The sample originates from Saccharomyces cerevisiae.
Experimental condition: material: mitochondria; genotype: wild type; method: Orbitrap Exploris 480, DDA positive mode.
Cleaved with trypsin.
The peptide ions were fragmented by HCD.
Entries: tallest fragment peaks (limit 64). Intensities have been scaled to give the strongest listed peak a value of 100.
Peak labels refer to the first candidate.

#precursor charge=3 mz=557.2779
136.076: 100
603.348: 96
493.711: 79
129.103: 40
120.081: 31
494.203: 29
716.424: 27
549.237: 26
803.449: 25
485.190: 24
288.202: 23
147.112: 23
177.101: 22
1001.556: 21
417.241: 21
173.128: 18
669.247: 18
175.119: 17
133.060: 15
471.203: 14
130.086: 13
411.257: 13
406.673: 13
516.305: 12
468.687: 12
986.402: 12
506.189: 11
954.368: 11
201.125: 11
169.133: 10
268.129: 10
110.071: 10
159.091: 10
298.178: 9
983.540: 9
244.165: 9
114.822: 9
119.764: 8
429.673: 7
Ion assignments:
- imm. Y, 136.076
- y1, 175.119
- y2, 288.202
- y3, 417.241
- b8-H2O²⁺, 468.687
- int. DM[+15.9949]KD, 506.189
- y4, 516.305
- y5, 603.348
- b5, 669.247
- y6, 716.424
- y7, 803.449
- b8, 954.368
- y9-H2O, 983.540
- y9, 1001.556
First choice: YDM[+15.9949]KDPTSLSVELR (confident, 99%)
Modifications: oxidation on M3
Molecular formula: C71H116N18O26S
Bond coverage: 8 of 13
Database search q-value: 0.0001